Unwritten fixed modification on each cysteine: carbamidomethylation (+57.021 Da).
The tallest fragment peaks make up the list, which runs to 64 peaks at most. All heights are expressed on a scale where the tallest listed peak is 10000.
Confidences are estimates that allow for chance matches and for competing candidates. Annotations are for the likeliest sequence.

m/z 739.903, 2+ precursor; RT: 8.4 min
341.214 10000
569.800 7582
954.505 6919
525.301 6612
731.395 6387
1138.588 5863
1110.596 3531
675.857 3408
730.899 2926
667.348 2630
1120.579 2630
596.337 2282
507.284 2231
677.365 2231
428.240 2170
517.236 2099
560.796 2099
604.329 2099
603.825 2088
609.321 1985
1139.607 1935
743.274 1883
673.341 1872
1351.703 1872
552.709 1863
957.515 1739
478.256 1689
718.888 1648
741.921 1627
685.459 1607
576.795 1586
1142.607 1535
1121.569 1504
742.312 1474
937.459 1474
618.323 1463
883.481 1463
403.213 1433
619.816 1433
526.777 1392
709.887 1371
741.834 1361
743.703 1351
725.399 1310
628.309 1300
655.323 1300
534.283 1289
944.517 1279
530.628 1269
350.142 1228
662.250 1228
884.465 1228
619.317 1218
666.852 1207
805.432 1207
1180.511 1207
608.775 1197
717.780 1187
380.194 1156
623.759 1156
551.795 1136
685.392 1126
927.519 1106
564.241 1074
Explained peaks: 341.214 is y3; 428.240 is y4; 525.301 is y5; 596.337 is y6; 619.317 is y11^2; 675.857 is y12^2; 517.236 is b4; 673.341 is b5; 883.481 is b7; 954.505 is b8; 1138.588 is b10; 569.800 is b10^2; 618.323 is b11^2; 666.852 is b12^2; 507.284 is y5-H2O; 667.348 is y12-NH3^2; 655.323 is b5-H2O; 1120.579 is b10-H2O; 1121.569 is b10-NH3; 560.796 is b10-H2O^2; 609.321 is b11-H2O^2; 1110.596 is a10; 730.899 is prec-H2O^2; 731.395 is prec-NH3^2; 619.816 is y11^2 iso1
ID: KLCDRPLAPSPPK
Certainty: very high
PTMs: only the fixed ones | Elemental formula: C65H111N19O18S | Share of listed intensity explained: 59% | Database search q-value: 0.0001 | Order not fixed by the main ion series: C3-D4, P6-L7

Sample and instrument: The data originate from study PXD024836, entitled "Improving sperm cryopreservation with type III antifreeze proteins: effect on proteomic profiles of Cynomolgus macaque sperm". The sample: organism: Macaca fascicularis; material: sperm. Protein digestion was performed with trypsin. Instrument = timsTOF Pro.